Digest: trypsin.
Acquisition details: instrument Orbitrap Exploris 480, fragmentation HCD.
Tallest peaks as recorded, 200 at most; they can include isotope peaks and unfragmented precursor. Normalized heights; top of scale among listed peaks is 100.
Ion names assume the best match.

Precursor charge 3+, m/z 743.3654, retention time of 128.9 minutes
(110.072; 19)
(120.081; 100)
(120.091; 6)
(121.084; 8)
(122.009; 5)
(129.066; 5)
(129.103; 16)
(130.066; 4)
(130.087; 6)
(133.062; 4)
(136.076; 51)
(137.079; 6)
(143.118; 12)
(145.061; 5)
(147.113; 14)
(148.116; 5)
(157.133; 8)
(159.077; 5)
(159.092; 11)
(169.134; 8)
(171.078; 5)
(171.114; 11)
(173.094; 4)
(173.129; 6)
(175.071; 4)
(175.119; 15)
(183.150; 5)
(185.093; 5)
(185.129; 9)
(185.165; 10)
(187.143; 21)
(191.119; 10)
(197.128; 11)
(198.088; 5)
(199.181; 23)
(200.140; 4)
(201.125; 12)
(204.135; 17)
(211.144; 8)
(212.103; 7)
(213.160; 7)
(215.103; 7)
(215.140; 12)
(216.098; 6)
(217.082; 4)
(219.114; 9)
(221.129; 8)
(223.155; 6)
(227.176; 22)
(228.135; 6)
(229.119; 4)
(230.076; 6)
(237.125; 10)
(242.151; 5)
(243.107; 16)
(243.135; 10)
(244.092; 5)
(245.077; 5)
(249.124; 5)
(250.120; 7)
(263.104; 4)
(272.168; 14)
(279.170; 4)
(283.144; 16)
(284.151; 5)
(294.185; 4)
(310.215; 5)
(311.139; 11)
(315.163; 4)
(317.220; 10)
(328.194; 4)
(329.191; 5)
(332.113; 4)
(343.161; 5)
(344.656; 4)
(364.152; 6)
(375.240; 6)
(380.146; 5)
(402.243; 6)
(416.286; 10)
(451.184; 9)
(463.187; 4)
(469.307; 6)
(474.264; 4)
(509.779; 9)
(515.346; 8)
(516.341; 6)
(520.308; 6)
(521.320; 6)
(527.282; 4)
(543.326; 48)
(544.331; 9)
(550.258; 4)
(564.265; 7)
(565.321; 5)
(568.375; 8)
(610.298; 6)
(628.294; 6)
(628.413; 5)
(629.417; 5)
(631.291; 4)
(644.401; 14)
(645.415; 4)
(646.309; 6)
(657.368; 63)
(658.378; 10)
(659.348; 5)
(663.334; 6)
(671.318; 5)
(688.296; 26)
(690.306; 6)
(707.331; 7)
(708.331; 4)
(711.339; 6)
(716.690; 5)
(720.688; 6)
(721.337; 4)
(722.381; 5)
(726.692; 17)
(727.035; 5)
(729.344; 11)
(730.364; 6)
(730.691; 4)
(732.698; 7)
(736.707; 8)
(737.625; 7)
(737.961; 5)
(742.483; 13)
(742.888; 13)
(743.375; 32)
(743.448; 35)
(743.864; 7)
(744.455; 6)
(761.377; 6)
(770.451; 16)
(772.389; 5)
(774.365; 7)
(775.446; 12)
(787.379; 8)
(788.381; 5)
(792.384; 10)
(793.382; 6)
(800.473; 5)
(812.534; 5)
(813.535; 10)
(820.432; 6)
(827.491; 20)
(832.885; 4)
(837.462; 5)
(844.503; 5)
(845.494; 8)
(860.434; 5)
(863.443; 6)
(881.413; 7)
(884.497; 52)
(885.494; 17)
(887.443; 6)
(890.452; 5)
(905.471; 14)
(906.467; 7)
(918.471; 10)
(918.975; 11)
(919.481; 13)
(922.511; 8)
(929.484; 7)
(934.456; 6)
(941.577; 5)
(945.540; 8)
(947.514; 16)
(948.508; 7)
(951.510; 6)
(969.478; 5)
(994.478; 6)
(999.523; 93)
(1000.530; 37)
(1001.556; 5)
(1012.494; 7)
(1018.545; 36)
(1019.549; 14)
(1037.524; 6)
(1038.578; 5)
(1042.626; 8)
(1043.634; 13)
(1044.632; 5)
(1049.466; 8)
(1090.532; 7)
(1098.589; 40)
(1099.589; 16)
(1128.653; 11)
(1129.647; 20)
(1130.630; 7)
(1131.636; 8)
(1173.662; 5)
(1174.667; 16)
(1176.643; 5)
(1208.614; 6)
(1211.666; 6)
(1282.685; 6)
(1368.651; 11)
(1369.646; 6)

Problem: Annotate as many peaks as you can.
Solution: 120.081 (imm. F), 121.084 (imm. F+i), 129.103 (y1-H2O), 130.087 (y1-NH3), 145.061 (b2), 147.113 (y1), 198.088 (b3-H2O), 204.135 (y2), 216.098 (b3), 317.220 (y3), 416.286 (y4), 628.294 (b7-H2O), 644.401 (y6), 646.309 (b7), 729.344 (b8-H2O), 775.446 (y7), 860.434 (b9), 890.452 (y16-NH3(2+)), 905.471 (y8-NH3), 906.467 (y8-NH3+i), 922.511 (y8), 1037.524 (y9), 1368.651 (y12), 1369.646 (y12+i)

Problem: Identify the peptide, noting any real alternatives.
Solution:
1. GSADTTITISDEDFMEVVLGK, secure, 99%
Apparently also in the isolation window: LLLEVSYEAIVDGGINPASLR (3+), giving 175.119 (y1), 227.176 (b2), 469.307 (b4), 543.326 (y5), 568.375 (b5), 657.368 (y6), 770.451 (y7), 884.497 (y9), 947.514 (b8), 999.523 (y10), 1018.545 (b9), 1098.589 (y11), 1131.636 (b10)